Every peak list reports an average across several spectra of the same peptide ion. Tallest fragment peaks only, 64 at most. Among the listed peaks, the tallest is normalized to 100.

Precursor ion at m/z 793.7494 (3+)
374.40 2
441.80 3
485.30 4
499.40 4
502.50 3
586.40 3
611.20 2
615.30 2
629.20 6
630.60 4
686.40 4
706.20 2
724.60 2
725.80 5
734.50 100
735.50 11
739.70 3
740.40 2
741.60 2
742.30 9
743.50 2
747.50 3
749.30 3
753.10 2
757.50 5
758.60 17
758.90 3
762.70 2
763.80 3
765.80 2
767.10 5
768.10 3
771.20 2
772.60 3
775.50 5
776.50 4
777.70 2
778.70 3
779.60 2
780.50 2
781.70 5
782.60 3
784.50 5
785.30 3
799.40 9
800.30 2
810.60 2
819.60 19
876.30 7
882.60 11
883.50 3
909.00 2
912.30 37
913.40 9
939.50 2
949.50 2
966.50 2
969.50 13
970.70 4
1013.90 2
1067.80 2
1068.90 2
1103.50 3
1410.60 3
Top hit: Q[-17.0265]IQEM[+15.9949]LGLPTSNVSPVALQQAR - 99%
PTMs: cyclisation to pyroglutamate on Q1 and oxidation on M5
Elemental formula: C102H171N29O34S
Matched intensity: 61%
From protein: Protein transport protein sec23-1 (sec231, O74873)
Protein positions: 193-214
Annotated peaks:
615.30: y5
686.40: y6
882.60: y8
441.80: y8++
969.50: y9
734.50: y14++
819.60: y16++
949.50: y18++
1013.90: y19++
629.20: b5
742.30: b6
799.40: b7
912.30: b8
1410.60: b13
749.30: b14++
939.50: b18++
611.20: b5-H2O
800.30: b7 isotope
883.50: y8 isotope
913.40: b8 isotope

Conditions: The sample comes from Schizosaccharomyces pombe. Which fragmentation method? CID. Fragment masses are of low resolution, good to about 0.5 m/z.